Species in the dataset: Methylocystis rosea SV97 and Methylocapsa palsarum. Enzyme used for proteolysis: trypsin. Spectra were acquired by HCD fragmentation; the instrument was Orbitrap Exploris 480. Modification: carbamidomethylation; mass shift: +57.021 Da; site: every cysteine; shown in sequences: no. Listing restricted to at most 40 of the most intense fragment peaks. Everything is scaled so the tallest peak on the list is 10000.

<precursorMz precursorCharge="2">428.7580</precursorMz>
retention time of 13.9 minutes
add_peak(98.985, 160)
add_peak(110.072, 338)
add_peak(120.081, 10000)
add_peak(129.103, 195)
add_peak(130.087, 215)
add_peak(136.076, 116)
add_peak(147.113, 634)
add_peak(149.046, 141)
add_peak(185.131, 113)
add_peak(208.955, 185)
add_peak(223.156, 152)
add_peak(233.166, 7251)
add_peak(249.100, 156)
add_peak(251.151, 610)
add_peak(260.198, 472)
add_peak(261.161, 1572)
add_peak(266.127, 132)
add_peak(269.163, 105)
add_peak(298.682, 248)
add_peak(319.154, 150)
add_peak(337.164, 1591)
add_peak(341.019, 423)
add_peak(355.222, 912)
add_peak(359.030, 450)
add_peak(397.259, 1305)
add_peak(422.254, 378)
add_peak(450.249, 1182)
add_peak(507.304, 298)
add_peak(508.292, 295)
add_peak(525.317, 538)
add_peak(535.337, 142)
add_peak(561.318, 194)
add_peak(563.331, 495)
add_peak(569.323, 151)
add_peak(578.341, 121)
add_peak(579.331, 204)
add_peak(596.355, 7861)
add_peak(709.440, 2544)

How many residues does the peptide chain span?
The peptide is 7 residues long.

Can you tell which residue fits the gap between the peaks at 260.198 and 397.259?
Measured gap 137.061 versus residue mass 137.059: a match to histidine (H).

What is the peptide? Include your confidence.
FLAQHLK
Estimated confidence: almost certain

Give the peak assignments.
y1 (147.113), y2 (260.198), y3 (397.259), y4 (525.317), y5 (596.355), y5^2 (298.682), y6 (709.440), y6^2 (355.222), b2 (261.161), y1-18 (129.103), y1-17 (130.087), y4-18 (507.304), y4-17 (508.292), y5-17 (579.331), a2 (233.166), internal-LA (185.131), internal-HL-28 (223.156), internal-HL (251.151), internal-QH (266.127), internal-AQH (337.164), internal-LAQH (450.249), immonium H (110.072), immonium F (120.081)

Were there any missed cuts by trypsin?
There are none.

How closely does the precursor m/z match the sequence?
m/z (calc) = 428.7556; error = +5.6 ppm.